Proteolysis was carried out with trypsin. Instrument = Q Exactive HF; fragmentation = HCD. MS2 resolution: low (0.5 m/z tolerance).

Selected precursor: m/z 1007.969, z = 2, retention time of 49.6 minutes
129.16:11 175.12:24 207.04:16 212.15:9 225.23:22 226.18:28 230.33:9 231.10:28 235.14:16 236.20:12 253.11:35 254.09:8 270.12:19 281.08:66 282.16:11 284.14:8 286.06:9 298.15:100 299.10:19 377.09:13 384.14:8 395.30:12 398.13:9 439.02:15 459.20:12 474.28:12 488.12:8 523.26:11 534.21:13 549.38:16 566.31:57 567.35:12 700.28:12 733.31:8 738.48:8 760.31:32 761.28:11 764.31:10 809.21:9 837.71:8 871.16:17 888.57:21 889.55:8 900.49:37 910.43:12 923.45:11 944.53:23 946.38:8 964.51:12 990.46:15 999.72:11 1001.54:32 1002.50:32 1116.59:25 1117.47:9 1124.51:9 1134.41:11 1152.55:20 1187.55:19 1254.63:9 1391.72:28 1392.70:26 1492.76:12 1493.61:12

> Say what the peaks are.
175.12 y1+ | 566.31 y4+ | 760.31 y6+ | 888.57 y7+ | 1001.54 y8+ | 1116.59 y9+ | 1187.55 y10+ | 1391.72 y12+ | 1492.76 y13+ | 298.15 b2+ | 395.30 b3+ | 523.26 b4+ | 549.38 y4-NH3+ | 377.09 b3-H2O+ | 270.12 a2+ | 567.35 y4+ M+1 | 761.28 y6+ M+1 | 889.55 y7+ M+1 | 1117.47 y9+ M+1 | 1392.70 y12+ M+1 | 1493.61 y13+ M+1

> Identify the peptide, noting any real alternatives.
{"C[Carbamidomethyl]HPQTGFADIQGHPFFR": "confident, 99%"}

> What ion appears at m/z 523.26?
m/z: 523.26 | Ion: b4+ | Description: the first 4 residues (CHPQ), charge 1+

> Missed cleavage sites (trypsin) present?
The peptide contains none.

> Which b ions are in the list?
b2, b3 and b4.

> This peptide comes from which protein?
Protein kinase C iota type (PRKCI, P41743), residues 507 to 523.